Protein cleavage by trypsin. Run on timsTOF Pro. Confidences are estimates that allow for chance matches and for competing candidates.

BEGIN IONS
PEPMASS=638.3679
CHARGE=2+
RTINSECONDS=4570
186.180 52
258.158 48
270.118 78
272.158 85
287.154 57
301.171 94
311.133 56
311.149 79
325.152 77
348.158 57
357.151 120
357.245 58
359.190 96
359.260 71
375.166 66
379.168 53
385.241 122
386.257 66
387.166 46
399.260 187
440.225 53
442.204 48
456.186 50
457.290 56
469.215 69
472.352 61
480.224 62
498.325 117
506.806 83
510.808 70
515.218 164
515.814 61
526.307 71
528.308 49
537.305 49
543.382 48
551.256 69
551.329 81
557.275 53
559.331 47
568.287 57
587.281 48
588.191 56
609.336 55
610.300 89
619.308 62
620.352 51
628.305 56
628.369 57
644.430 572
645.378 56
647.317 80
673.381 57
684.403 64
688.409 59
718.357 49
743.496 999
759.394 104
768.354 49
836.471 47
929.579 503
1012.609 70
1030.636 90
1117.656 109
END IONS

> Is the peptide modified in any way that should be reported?
No.

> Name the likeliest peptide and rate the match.
SASTWVTALIVK
Probability correct: 99%

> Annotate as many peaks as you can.
272.16 internal VTA | 357.15 internal STW-H2O | 359.26 y3 | 375.17 internal STW | 385.24 internal VTAL | 399.26 internal TALI | 472.35 y4 | 506.81 y9-H2O^2 | 515.22 b5-H2O | 515.81 y9^2 | 543.38 y5 | 559.33 y10^2 | 644.43 y6 | 743.50 y7 | 929.58 y8 | 1012.61 y9-H2O | 1030.64 y9 | 1117.66 y10

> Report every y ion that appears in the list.
y3, y4, y5, y6, y7, y8, y9 and y10.

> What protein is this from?
Complement C5-like (LOC113080098, A0A6P6NIZ7, Carassius auratus), residues 1085 to 1096 (other genes whose proteins hold it: 9).

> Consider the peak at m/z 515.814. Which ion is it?
mz=515.814; ion=y9^2; description=the last 9 residues (TWVTALIVK), charge 2+